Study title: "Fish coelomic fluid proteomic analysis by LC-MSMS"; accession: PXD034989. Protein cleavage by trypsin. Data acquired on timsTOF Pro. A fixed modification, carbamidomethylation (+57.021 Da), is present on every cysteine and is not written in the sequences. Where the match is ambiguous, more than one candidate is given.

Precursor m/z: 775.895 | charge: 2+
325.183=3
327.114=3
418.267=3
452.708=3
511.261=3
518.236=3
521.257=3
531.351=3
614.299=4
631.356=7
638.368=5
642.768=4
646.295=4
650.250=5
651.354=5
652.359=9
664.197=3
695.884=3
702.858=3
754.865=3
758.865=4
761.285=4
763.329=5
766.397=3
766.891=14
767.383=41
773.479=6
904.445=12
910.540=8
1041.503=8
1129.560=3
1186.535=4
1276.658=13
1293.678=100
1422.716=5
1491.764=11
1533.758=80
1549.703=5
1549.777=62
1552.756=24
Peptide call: QEPGDNHEILASLK
How sure: 99%
Modifications: none; Molecular formula: C66H107N19O24; Calculated monoisotopic mass: 1549.7736 Da; Neutral mass: 1549.775 Da
Assignments: 418.267 y4 | 531.351 y5 | 646.295 b12++ | 650.250 PGDNHE internal | 702.858 y13-H2O++ | 761.285 b7-NH3 | 766.891 p-H2O++ | 767.383 p-NH3++ | 773.479 y7 | 910.540 y8 | 1186.535 b11-H2O | 1276.658 y12-NH3 | 1293.678 y12 | 1422.716 y13